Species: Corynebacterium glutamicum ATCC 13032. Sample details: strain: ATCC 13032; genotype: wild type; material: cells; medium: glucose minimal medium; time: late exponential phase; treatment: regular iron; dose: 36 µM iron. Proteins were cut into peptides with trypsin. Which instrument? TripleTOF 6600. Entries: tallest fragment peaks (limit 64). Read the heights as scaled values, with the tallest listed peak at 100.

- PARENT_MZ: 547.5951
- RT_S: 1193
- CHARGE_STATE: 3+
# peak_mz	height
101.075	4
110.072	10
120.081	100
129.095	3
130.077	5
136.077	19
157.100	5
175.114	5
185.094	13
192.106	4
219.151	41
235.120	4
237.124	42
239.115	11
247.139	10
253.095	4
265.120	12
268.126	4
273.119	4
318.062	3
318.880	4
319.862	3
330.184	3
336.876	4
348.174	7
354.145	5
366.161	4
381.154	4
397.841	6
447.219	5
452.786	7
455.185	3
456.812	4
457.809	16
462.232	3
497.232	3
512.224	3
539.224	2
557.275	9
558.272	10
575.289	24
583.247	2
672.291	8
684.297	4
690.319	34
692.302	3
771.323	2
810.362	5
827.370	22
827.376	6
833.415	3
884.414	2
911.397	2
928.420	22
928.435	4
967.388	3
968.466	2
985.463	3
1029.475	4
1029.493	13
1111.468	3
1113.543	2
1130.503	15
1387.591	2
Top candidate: FVTYTTTHDQTGNR (confidence 99%)
PTMs: none | Formula: C70H105N21O25 | Matched intensity: 66% | Bond coverage: 7 of 13 | Neutral mass: 1639.763 Da
Ions assigned:
110.07 Imm-H
120.08 Imm-F
136.08 Imm-Y
219.15 a2
237.12 internal TY-CO
239.12 internal TH
247.14 b2
253.10 internal HD
265.12 internal TY
273.12 internal TGN
330.18 b3-H2O
381.15 internal HDQ
455.19 internal TTHD
557.28 y5-H2O
558.27 y5-NH3
575.29 y5
690.32 y6
810.36 y7-NH3
827.38 y7
911.40 y8-NH3
928.42 y8
1029.48 y9
1130.50 y10